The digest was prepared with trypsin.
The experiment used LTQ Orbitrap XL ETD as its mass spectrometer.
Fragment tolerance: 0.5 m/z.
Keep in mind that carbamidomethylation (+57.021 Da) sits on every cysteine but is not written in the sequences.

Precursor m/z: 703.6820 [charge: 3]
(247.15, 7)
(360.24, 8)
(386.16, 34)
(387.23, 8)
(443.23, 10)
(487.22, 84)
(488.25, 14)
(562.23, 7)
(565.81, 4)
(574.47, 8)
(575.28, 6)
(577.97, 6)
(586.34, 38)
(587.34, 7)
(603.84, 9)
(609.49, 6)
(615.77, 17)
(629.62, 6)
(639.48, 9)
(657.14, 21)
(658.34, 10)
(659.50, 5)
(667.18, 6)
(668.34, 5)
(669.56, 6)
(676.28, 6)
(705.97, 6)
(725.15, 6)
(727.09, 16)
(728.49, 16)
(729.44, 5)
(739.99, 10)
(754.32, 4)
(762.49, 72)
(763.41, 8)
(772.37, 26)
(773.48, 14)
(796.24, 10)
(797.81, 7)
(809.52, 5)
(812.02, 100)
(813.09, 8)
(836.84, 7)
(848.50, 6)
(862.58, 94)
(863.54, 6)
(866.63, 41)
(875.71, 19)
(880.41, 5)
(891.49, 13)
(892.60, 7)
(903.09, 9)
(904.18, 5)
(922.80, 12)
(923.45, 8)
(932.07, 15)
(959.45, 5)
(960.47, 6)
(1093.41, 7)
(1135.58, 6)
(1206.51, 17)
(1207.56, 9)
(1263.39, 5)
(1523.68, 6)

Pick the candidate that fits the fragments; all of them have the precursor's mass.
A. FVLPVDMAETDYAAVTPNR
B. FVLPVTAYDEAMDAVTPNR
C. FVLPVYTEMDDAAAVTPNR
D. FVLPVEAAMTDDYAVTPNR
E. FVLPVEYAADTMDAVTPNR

Choice B, FVLPVTAYDEAMDAVTPNR. Compare the matched b and y ions: 11 for A, 17 for B, 10 for C, 9 for D and 13 for E.

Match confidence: high, 99%
Assignments: 247.15 is b2, 360.24 is b3, 386.16 is y3, 387.23 is y3 isotope, 487.22 is y4, 488.25 is y4 isotope, 586.34 is y5, 587.34 is y5 isotope, 603.84 is b11^2+, 727.09 is b13^2+ or y13^2+, 728.49 is b7, 729.44 is b7 isotope, 754.32 is y7-18, 762.49 is b14^2+, 772.37 is y7, 773.48 is y7 isotope, 812.02 is b15^2+, 862.58 is b16^2+, 866.63 is y16-18^2+, 875.71 is y16^2+, 891.49 is b8, 892.60 is b8 isotope, 932.07 is y17^2+, 1135.58 is b10, 1206.51 is b11, 1207.56 is b11 isotope, 1523.68 is b14